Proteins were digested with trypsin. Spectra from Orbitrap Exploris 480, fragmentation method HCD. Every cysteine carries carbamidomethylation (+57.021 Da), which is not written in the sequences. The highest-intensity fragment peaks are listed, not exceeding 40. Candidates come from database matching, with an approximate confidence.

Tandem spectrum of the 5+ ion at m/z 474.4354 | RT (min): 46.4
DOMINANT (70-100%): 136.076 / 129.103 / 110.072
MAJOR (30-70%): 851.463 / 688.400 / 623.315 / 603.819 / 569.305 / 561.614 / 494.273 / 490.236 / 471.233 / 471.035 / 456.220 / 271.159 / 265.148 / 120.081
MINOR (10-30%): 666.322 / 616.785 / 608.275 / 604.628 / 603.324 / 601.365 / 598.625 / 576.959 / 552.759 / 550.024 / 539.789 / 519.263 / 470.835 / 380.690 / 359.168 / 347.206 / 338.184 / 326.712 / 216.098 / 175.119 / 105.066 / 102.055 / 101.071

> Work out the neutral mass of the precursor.
First m/z − 1.00728, then × 5: 2367.141 Da.

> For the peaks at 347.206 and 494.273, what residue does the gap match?
A gap of 147.067 fits phenylalanine (F), residue mass 147.068.

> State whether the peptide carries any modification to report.
No, nothing to report.

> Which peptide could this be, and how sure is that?
1. HKGSFETIHVQDATGHEFATR [98%]

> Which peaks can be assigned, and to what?
101.071 → imm Q
102.055 → imm E
110.072 → imm H
120.081 → imm F
175.119 → y1
347.206 → y3
380.690 → y6²⁺
470.835 → prec-H2O⁵⁺
471.035 → prec-NH3⁵⁺
471.233 → prec-NH3⁵⁺+i
490.236 → y13³⁺
494.273 → y4
519.263 → b9²⁺
552.759 → y10²⁺
561.614 → y15³⁺
604.628 → y16³⁺
608.275 → y11-NH3²⁺
616.785 → y11²⁺
623.315 → y5
666.322 → y12²⁺